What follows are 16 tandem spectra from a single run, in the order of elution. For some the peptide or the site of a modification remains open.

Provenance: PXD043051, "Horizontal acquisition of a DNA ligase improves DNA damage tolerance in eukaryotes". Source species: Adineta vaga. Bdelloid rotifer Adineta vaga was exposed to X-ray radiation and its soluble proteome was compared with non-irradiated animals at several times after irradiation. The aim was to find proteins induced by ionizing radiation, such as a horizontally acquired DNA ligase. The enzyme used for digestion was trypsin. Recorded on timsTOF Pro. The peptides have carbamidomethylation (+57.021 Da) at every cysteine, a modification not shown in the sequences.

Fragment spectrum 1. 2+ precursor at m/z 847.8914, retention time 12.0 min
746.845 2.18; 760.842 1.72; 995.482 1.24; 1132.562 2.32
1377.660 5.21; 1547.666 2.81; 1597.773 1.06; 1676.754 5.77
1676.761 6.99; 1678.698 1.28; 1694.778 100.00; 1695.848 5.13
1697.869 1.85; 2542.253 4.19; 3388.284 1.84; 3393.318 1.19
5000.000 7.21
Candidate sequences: {"TTDGSTHGKNESFWK": "highly likely, 90%"}
Modified residues: none
Precursor error: -0.8 ppm
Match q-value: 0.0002
Peak assignments: y8 995.482; y9 1132.562; y12 1377.660; y13^2 746.845; precursor 1694.778

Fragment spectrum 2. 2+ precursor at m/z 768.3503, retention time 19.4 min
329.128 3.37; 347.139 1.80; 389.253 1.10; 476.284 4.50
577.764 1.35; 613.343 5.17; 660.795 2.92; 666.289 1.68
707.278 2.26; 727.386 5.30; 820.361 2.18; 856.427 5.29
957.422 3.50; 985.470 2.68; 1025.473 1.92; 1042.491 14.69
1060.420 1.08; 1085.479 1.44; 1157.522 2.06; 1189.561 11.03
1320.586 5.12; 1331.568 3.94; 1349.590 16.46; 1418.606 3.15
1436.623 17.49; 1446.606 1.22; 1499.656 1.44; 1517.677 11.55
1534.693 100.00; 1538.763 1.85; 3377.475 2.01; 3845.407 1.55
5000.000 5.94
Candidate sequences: {"VSCFGEENHSTLR": "almost certain, 99%"}
Modified residues: only the fixed ones
Precursor error: +1.7 ppm
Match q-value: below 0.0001
Peak assignments: y3 389.253; y4 476.284; y5 613.343; y6 727.386; y7 856.427; y8 985.470; y9 1042.491; y10 1189.561; y11 1349.590; y12 1436.623; b3 347.139; b9 1060.420; y9-NH3 1025.473; y11-H2O^2 666.289; y12-H2O 1418.606; b3-H2O 329.128
Another precursor seems to contribute: TIYAQHLNEECR (2+, m/z 767.36): y5 707.278; y6 820.361; y7 957.422; y8 1085.479

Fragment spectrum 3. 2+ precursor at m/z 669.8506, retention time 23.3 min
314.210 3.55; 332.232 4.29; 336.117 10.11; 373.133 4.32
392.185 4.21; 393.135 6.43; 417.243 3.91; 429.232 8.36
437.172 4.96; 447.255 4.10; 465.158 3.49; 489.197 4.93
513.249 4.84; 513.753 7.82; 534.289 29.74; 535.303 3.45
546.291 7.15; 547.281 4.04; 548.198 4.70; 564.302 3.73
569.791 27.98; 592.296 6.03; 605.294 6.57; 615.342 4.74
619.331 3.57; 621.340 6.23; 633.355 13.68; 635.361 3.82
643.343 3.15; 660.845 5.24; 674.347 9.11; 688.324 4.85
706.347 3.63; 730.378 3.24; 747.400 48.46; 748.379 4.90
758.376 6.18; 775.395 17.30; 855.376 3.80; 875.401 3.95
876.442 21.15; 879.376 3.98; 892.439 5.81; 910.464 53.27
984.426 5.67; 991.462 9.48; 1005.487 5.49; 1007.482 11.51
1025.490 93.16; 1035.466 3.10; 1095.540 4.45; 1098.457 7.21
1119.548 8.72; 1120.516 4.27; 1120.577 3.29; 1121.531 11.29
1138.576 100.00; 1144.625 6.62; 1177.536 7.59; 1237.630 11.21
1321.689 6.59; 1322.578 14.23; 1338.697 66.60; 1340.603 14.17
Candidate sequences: {"TVIDYNVSDGKK": "almost certain, 99%"}
Modified residues: none
Precursor error: +2.9 ppm
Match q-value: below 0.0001
Peak assignments: y3 332.232; y4 447.255; y5 534.289; y6 633.355; y7 747.400; y8 910.464; y9 1025.490; y9^2 513.249; y10 1138.576; y10^2 569.791; y11 1237.630; y11^2 619.331; b3 314.210; b4 429.232; b5 592.296; b6 706.347; b8 892.439; b9 1007.482; y6-H2O 615.342; y7-NH3 730.378; y10-H2O 1120.577; y10-NH3 1121.531; b6-H2O 688.324; b8-NH3 875.401; a5 564.302; precursor-H2O^2 660.845; precursor 1338.697; internal-IDY 392.185

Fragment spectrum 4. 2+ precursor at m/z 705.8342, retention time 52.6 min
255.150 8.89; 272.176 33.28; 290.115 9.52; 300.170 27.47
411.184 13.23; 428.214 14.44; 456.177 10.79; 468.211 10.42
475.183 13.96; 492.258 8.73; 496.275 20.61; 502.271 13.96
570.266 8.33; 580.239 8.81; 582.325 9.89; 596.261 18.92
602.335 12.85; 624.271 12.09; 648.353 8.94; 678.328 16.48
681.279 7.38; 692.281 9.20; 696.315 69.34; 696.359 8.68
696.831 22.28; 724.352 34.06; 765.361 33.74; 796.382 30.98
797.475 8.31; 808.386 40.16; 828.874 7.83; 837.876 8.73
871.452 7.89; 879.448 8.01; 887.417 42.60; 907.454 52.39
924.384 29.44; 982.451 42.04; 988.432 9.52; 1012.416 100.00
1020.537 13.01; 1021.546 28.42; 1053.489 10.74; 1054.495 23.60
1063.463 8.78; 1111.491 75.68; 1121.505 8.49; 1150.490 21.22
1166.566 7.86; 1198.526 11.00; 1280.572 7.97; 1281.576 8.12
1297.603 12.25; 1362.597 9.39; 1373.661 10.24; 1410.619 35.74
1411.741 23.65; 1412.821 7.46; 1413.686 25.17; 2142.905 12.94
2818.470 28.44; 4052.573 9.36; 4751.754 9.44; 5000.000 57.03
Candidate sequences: {"WLVSCSADMSVR": "highly likely, 90%"}
Modified residues: only the fixed ones
Precursor error: +7.6 ppm
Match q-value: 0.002
Peak assignments: y4 492.258; y6 678.328; y7 765.361; y9 1012.416; y10 1111.491; b2 300.170; a2 272.176; precursor-H2O^2 696.831

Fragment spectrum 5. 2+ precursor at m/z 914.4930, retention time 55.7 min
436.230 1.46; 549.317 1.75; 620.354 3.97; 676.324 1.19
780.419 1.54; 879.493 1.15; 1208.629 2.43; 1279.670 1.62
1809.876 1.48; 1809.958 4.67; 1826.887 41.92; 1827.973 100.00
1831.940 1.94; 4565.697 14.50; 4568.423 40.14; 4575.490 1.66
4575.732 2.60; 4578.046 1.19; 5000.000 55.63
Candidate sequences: {"HGIQLASNQVEYSLLR": "highly likely, 90%"}
Modified residues: none
Precursor error: +4.1 ppm
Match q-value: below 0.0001
Peak assignments: y6 780.419; y7 879.493; y10 1208.629; y11 1279.670; b4 436.230; b5 549.317; b6 620.354; precursor 1827.973

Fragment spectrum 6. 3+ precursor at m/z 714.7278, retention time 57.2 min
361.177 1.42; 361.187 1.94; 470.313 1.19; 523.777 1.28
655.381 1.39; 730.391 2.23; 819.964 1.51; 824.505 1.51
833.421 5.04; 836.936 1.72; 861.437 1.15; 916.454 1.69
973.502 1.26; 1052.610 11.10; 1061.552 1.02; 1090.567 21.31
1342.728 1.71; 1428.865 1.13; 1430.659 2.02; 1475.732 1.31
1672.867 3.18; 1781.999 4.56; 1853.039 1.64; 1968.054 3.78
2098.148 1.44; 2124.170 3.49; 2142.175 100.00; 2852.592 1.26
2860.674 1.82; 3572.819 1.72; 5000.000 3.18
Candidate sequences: {"LTVRPVASIDTRPFIDADR": "highly likely, 90%"}
Modified residues: none
Precursor error: +1.1 ppm
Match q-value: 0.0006
Peak assignments: y3 361.187; y7 833.421; y9 1090.567; y15 1672.867; y15^2 836.936; b4 470.313; b8 824.505; b10 1052.610; b12^2 655.381; b16 1781.999; b17 1853.039; b18 1968.054; precursor 2142.175

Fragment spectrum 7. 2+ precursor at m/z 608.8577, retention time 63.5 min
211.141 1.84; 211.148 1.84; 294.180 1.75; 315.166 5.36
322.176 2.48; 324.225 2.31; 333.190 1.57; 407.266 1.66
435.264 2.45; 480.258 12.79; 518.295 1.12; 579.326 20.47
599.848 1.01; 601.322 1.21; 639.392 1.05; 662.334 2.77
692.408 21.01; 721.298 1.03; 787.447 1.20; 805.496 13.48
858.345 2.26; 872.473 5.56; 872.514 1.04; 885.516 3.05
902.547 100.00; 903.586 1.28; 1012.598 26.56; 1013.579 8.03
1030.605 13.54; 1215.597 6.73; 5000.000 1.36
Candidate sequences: {"SVQPLLVFSAR": "almost certain, 99%"}
Modified residues: none
Precursor error: +2.7 ppm
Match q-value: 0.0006
Peak assignments: y3 333.190; y4 480.258; y5 579.326; y6 692.408; y7 805.496; y8 902.547; y9 1030.605; b3 315.166; y8-NH3 885.516; y9-H2O 1012.598; y9-NH3 1013.579; precursor-H2O^2 599.848

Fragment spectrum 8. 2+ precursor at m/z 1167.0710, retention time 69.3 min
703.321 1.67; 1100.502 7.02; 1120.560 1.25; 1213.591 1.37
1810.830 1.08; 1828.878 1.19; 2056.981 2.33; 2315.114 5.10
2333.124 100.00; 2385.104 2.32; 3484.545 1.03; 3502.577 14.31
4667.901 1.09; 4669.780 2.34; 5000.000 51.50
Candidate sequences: {"YIVETQGDTLLPHYYAMYR": "highly likely, 90%"}
Modified residues: none
Precursor error: +3.3 ppm
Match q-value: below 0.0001
Peak assignments: y5 703.321; y8 1100.502; y9 1213.591; y15 1828.878; y17 2056.981; b10 1120.560; precursor 2333.124

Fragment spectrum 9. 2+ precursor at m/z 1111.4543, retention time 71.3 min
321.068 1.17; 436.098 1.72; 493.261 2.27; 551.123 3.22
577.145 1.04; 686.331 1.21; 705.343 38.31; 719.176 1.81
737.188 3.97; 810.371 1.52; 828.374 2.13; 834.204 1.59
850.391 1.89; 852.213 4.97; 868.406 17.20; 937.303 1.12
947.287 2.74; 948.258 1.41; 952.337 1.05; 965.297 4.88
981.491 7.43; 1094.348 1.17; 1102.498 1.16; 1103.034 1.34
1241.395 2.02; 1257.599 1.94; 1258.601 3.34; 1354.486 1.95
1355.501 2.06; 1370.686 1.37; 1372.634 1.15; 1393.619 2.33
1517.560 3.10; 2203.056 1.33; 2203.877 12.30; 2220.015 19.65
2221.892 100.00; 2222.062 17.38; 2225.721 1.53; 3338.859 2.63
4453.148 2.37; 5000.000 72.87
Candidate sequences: {"CCDDGEDLFEIYPDSSTAK": "almost certain, 99%"}
Modified residues: only the fixed ones
Precursor error: +5.1 ppm
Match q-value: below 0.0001
Peak assignments: y5 493.261; y7 705.343; y8 868.406; y9 981.491; y11 1257.599; y12 1370.686; b2 321.068; b3 436.098; b4 551.123; b6 737.188; b7 852.213; b8 965.297; b11 1354.486; b12 1517.560; y8-H2O 850.391; b6-H2O 719.176; b7-H2O 834.204; b8-H2O 947.287; b9-H2O 1094.348; a8 937.303; precursor 2221.892; b11+i 1355.501

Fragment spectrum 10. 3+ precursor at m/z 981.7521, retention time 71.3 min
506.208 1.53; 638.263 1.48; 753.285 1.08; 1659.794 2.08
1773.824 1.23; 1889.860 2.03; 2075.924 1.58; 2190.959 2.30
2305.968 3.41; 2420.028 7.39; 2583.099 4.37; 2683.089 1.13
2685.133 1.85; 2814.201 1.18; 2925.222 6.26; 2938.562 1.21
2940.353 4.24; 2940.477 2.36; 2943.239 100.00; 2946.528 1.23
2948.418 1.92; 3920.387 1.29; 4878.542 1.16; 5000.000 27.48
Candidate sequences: {"MGATYNDDWDDTCTHLICAFPNTPK": "highly likely, 90%"}
Modified residues: only the fixed ones
Precursor error: +1.2 ppm
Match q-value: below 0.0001
Peak assignments: y14 1659.794; y16 1889.860; y17 2075.924; y18 2190.959; y19 2305.968; y20 2420.028; y21 2583.099; b6 638.263; b7 753.285; b5-H2O 506.208; b23-NH3 2683.089; precursor 2943.239

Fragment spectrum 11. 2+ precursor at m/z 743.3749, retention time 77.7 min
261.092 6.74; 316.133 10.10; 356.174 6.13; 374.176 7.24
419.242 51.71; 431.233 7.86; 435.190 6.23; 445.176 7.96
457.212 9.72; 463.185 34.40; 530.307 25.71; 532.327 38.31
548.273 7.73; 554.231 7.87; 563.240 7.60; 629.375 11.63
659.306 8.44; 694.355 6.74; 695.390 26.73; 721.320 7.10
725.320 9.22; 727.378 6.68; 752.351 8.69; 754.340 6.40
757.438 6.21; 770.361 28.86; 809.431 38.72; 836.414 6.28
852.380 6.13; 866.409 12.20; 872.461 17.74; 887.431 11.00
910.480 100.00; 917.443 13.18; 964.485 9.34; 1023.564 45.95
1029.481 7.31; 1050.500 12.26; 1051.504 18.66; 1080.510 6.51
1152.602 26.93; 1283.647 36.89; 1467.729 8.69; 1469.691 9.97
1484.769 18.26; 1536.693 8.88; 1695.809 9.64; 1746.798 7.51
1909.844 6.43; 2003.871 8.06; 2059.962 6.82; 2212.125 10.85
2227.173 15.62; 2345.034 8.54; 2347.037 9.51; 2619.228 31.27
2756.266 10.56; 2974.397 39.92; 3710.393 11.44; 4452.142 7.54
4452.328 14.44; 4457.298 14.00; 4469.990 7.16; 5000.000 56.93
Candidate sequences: {"TTMEITNYLPFR": "almost certain, 99%"}
Modified residues: none
Precursor error: +1.3 ppm
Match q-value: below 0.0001
Peak assignments: y3 419.242; y4 532.327; y5 695.390; y6 809.431; y7 910.480; y8 1023.564; y9 1152.602; y10 1283.647; b4 463.185; b3-H2O 316.133; b4-H2O 445.176; b6-H2O 659.306; a4 435.190; internal-ME 261.092; internal-MEI 374.176

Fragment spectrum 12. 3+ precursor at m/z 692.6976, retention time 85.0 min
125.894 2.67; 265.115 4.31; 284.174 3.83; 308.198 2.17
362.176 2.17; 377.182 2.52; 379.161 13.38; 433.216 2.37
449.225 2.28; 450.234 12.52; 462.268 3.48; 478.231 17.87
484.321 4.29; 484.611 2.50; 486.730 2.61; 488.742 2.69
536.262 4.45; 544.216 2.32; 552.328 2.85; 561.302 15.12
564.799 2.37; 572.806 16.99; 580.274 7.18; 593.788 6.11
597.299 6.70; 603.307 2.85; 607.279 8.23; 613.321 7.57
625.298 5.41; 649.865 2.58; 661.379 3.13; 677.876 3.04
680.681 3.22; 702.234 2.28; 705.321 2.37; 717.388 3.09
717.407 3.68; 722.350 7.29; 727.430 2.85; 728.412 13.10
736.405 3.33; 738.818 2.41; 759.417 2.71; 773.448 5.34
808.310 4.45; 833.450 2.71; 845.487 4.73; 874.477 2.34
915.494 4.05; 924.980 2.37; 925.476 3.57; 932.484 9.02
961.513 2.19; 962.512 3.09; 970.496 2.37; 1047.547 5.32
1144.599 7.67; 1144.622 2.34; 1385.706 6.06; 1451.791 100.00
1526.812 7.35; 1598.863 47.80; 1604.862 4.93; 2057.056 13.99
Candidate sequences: {"YTNVFPPLPSSFLTDLHK": "almost certain, 99%"}
Modified residues: none
Precursor error: -0.9 ppm
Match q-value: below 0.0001
Peak assignments: y2 284.174; y5 613.321; y9 1047.547; y10 1144.599; y10^2 572.806; y12^2 677.876; y13 1451.791; y14 1598.863; b2 265.115; b3 379.161; b4 478.231; b5 625.298; b6 722.350; b8 932.484; y13-H2O^2 717.388; b5-H2O 607.279; b6-NH3 705.321; a4 450.234; a5 597.299; internal-PPL 308.198

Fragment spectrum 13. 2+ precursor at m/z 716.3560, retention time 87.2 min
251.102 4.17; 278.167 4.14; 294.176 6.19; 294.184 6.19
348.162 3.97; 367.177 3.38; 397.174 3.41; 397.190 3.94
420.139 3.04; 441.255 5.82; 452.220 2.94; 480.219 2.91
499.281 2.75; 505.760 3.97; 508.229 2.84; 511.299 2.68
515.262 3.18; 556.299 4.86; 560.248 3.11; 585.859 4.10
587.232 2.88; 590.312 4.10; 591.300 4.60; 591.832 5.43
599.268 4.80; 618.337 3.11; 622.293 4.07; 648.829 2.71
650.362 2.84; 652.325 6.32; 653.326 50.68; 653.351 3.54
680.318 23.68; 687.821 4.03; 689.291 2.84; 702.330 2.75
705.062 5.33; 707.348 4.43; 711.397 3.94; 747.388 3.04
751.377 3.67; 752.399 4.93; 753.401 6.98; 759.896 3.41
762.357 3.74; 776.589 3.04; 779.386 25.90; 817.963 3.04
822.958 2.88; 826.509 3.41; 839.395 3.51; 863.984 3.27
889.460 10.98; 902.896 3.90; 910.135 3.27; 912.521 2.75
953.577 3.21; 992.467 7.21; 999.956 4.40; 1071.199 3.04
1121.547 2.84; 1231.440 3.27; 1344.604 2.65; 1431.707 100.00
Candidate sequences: {"[Gln->pyro-Glu]-QGNLFHVPDFFK": "highly likely, 90%"}
Modified residues: cyclisation to pyroglutamate on the N-terminus
Precursor error: -0.6 ppm
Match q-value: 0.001
Peak assignments: y2 294.184; y3 441.255; y5 653.326; y6 752.399; y7 889.460; b6 680.318; b7 779.386; y11-NH3^2 652.325; b7-NH3 762.357; precursor-H2O^2 707.348; precursor 1431.707

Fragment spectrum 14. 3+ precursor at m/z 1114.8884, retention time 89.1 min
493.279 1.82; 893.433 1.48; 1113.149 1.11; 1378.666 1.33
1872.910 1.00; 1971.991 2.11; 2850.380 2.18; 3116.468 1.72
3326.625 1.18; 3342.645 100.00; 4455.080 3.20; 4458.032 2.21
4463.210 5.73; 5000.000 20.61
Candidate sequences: {"IIHEPTSDPYAFIEFTEHQAAANALLAMNK": "about even, 60%"}
Peak assignments: y18 1971.991; y26 2850.380; y28 3116.468; b4 493.279; b8 893.433; precursor 3342.645

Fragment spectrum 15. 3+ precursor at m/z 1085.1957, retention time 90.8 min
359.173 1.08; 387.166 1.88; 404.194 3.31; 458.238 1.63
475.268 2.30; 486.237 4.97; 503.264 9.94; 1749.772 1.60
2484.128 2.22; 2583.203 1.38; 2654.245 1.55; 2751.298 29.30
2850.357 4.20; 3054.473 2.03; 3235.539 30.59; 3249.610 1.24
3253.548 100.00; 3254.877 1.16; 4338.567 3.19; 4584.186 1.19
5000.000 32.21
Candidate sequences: {"QAGFVPAVNQIELHPWWPNEDIVDYCR": "highly likely, 90%"}
Modified residues: only the fixed ones
Precursor error: +6.2 ppm
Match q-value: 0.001
Peak assignments: y13 1749.772; y19 2484.128; y20 2583.203; y21 2654.245; y22 2751.298; y23 2850.357; y25 3054.473; b4 404.194; b5 503.264; b4-NH3 387.166; b5-NH3 486.237; a5 475.268; precursor 3253.548

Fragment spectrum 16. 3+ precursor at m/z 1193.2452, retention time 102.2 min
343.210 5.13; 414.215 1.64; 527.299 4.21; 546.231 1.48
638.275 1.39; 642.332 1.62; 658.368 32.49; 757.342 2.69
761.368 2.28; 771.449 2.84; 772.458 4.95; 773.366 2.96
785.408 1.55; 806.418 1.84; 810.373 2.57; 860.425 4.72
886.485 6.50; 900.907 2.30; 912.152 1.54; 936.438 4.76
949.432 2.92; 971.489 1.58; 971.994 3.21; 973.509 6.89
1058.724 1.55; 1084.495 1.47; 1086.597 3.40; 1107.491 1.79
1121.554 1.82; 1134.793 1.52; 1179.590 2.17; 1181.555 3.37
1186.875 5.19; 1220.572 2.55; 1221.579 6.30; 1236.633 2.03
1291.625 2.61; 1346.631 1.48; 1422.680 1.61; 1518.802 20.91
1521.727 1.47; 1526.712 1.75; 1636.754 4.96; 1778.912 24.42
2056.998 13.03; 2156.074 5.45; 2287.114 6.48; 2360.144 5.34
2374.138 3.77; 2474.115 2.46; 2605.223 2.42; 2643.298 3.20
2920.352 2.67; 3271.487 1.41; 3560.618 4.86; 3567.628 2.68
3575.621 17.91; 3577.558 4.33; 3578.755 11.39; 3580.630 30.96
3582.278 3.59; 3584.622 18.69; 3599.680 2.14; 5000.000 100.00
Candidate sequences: {"NWLLDMYGNIAMVDYPYP[Oxidation]TSFLADLPAFPAR": "almost certain, 98%"}
Modified residues: oxidation on P18
Precursor error: +1.1 ppm
Peak assignments: y3 343.210; y6 658.368; y7 771.449; y8 886.485; y14 1518.802; y16 1778.912; y17^2 971.489; y18 2056.998; y19 2156.074; y20 2287.114; y21^2 1179.590; b3 414.215; b4 527.299; b5 642.332; b6 773.366; b7 936.438; b9 1107.491; b10 1220.572; b11 1291.625; b12 1422.680; b13 1521.727; b14 1636.754; b25 2920.352; y17^2+i 971.994